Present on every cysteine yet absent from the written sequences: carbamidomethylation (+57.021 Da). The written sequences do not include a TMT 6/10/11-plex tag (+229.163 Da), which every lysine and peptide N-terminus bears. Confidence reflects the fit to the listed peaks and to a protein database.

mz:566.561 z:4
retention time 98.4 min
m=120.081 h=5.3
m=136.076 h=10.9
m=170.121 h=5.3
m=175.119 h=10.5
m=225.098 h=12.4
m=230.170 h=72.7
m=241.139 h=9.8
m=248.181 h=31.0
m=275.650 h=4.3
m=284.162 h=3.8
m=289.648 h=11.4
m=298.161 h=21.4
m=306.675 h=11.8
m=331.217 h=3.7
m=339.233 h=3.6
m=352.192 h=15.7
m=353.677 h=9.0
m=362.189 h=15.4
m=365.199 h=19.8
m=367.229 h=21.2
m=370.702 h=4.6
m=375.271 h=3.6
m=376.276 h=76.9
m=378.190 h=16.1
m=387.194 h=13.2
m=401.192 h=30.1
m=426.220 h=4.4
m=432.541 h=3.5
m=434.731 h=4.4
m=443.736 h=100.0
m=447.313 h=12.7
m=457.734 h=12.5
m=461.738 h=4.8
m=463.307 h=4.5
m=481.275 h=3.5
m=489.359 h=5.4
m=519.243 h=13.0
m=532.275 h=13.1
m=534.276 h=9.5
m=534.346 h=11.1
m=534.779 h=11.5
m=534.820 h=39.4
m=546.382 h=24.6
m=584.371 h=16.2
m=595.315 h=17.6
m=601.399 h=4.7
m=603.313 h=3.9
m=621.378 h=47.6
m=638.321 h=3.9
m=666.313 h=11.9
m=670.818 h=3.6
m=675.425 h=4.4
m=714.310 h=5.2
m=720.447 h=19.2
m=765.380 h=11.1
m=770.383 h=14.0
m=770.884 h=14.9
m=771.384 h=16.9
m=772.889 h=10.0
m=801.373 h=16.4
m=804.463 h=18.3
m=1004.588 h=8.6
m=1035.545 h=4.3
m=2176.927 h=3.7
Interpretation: HNNQQALSHSIEEGLK
How sure: 99%
Mods: only the fixed ones
Theoretical neutral mass: 2262.2122 Da
Intensity explained: 34%
From protein: E3 ubiquitin-protein ligase RING2 (RNF2, Q99496)
Location: 134-149
Taxon: Homo sapiens
Measured neutral mass: 2262.215 Da
Residues the ladder does not order: S8-H9, S10-I11
Fragment ions:
- intact tag, 230.170
- b2++, 241.139
- b3-NH3++, 289.648
- b3++, 298.161
- a1+, 339.233
- b4-NH3++, 353.677
- b4++, 362.189
- b1+, 367.229
- y1+, 376.276
- b5++, 426.220
- b6++, 461.738
- b2+, 481.275
- y2+, 489.359
- y3+, 546.382
- b3+, 595.315
- y4+, 675.425
- y5+, 804.463
- y7+, 1004.588
- b7+, 1035.545

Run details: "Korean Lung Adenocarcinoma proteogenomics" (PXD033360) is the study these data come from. Derived from Homo sapiens. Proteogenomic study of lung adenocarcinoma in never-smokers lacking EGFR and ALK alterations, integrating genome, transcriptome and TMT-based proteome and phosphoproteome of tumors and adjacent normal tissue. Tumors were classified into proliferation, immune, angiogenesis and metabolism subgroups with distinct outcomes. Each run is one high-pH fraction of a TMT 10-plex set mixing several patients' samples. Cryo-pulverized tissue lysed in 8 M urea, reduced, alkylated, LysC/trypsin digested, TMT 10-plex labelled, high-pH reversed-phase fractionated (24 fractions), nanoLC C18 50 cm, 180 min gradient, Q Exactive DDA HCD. Digestion of the proteins employed trypsin. The fragmentation method was HCD, and the measurements were made on Q Exactive.